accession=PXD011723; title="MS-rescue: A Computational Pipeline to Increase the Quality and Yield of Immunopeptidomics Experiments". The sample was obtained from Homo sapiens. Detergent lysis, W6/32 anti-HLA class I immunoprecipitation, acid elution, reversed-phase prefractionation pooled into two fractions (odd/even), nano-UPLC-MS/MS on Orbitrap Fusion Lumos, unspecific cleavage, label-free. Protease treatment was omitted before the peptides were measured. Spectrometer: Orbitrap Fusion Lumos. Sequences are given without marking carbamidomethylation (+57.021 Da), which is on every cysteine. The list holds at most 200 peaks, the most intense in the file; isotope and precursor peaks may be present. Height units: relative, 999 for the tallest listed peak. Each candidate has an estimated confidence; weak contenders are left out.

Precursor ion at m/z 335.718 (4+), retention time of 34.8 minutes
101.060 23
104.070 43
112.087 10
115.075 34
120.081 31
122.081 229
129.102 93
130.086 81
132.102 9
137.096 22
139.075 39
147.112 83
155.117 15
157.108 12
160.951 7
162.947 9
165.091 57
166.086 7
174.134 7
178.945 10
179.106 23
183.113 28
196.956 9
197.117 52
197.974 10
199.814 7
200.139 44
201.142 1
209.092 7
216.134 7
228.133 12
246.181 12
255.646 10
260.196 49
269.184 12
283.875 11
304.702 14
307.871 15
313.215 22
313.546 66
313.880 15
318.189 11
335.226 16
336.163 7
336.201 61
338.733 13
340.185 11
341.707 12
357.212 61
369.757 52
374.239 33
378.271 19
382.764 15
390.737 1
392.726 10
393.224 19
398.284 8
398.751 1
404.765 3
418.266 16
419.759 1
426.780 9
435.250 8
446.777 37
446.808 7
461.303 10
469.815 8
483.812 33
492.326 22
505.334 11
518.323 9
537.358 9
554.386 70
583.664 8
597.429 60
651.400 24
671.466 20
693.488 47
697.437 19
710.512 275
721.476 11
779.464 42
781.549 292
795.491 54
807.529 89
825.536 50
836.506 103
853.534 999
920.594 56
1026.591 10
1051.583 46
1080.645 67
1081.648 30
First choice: RIKRALDLNLK
P(correct): 99%
Molecular formula: C59H110N20O15 | Theoretical neutral mass: 1338.8460 Da | Intensity explained: 45% | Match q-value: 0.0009 | Precursor neutral mass: 1338.843 Da | Residues the ladder does not order: R1-K3
Assignments: Imm-R-NH3 (112.087), y1-H2O (129.102), y1-NH3 (130.086), y1 (147.112), internal-LN-CO (200.139), internal-LN-CO M+1 (201.142), internal-LN (228.133), y2 (260.196), b4-NH3++ (269.184), b5-NH3++ (304.702), b5++ (313.215), y3-NH3 (357.212), b6++ (369.757), y3 (374.239), b3 (398.284), b7-H2O++ (418.266), b8++ (483.812), b4-NH3 (537.358), b4 (554.386), b6-NH3 (721.476), a7 (825.536), b7-NH3 (836.506), b7 (853.534)